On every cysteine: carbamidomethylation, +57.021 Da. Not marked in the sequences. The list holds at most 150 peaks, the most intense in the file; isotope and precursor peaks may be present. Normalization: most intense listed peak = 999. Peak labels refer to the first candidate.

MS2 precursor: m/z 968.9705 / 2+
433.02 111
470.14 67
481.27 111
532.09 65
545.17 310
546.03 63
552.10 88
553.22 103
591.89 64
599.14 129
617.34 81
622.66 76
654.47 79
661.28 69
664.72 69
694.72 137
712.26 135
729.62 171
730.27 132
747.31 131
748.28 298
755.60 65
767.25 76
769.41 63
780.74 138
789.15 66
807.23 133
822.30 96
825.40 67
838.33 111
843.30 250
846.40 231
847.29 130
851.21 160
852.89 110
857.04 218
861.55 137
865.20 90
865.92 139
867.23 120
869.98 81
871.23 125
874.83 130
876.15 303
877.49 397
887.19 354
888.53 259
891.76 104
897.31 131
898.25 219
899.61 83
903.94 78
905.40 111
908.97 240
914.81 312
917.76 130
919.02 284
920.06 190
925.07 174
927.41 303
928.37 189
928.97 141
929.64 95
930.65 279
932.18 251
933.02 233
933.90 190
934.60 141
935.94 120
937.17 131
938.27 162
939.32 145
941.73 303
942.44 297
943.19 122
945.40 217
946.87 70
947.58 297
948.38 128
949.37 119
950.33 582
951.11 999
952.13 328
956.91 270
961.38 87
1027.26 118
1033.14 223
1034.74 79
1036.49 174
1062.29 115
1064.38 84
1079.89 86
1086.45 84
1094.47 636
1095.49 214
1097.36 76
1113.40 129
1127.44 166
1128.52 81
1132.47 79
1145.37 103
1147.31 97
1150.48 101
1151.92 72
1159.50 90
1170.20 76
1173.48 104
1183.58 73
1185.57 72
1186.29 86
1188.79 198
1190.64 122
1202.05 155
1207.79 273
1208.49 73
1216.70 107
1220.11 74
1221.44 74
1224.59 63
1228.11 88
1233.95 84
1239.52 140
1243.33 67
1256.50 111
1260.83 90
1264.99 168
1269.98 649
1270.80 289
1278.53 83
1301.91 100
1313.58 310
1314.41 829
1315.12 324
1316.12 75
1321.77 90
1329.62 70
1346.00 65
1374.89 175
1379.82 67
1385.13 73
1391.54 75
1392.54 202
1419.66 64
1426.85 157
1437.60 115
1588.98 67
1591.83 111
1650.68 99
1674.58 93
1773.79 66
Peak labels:
mz,ion
545.17,y4
747.31,y6
876.15,y7
947.58,y8
1094.47,y9
1437.60,y12
730.27,b7
843.30,b8
1392.54,b13
1419.66,y12-H2O
712.26,b7-H2O
825.40,b8-H2O
546.03,y4 isotope
1095.49,y9 isotope
Likeliest peptide: VLDGDETIFAEMAQELR
Reliability: confident
Chemical formula: C83H133N21O30S | Calculated mass: 1935.9248 Da | Matched intensity: 12% | Precursor neutral mass: 1935.926 Da

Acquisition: The sample was digested using trypsin. The fragments were produced by CID. MS2 resolution: low (0.5 m/z tolerance).